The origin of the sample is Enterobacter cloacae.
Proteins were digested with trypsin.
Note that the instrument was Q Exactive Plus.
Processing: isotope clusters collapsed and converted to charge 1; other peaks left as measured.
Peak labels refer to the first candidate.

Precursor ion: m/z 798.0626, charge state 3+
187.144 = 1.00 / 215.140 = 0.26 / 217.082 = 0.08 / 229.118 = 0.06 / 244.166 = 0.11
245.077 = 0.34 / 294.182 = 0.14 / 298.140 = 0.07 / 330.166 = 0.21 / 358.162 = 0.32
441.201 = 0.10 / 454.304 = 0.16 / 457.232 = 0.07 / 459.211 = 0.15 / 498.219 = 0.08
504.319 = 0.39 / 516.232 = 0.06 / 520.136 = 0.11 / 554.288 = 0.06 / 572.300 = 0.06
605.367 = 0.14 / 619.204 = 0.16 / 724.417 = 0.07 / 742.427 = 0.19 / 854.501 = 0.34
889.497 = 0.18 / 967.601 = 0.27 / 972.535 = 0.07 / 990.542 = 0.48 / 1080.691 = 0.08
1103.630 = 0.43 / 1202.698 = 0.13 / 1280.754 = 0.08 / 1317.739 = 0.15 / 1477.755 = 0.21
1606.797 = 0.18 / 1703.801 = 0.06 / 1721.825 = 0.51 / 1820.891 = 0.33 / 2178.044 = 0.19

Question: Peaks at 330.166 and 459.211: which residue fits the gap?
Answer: A gap of 129.045 fits glutamate (E), residue mass 129.043.

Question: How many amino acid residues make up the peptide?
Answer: Number of residues: 20.

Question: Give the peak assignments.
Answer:
187.144 → a2
1721.825 → y14
990.542 → y8
1103.630 → y9
504.319 → y4
245.077 → internal DE
1820.891 → y15
358.162 → internal LDE
215.140 → b2
330.166 → b3
1477.755 → y12
2178.044 → y18
742.427 → y6
1606.797 → y13
889.497 → y7
459.211 → b4
605.367 → y5
294.182 → y2
1202.698 → y10
520.136 → internal DEC[Carbamidomethyl]D
441.201 → b4-H2O
217.082 → internal DE-CO
724.417 → y6-H2O
972.535 → y8-H2O
457.232 → internal DELV
554.288 → b5-H2O
1703.801 → y14-H2O
229.118 → internal LD
572.300 → b5

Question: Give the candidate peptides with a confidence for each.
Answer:
- TLDELVDEC[Carbamidomethyl]DVITFHTPLFK (99%)